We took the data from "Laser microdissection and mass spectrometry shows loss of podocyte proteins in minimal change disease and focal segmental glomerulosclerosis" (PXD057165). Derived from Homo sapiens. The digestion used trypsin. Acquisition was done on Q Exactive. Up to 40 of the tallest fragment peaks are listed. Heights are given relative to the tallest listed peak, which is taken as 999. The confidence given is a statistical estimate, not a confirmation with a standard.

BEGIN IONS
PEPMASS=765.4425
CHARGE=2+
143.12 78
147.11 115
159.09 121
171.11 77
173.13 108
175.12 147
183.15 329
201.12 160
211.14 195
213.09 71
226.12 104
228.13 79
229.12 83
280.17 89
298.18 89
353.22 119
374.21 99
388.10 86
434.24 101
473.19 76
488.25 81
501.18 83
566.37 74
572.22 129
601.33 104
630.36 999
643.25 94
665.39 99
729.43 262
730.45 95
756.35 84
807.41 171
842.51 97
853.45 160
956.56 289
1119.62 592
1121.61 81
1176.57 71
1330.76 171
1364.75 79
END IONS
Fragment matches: y1 +K (147.11); y3 +K[Formyl]M (434.24); y5 +PV (630.36); y6 +V (729.43); y7 +L (842.51); y8 +N (956.56); y9 +Y (1119.62); b2 +LS (201.12); b3 +P (298.18); b3-H2O (280.17); a2 (173.13); internal-PI-CO (183.15); internal-PI (211.14); internal-NL (228.13); internal-PVK[Formyl] (353.22); internal-PIY (374.21); internal-PIYN (488.25); internal-PIYNL (601.33)
Rank 1: LSPIYNLVPVK[Formyl]MK (0.85)
Chemical formula: C72H120N16O18S; Theoretical neutral mass: 1528.8687 Da; Intensity explained: 64%; Backbone bonds with an ion: 9 of 12; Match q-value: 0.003; Residues whose order the peaks leave open: L1-S2, P9-V10, K11-M12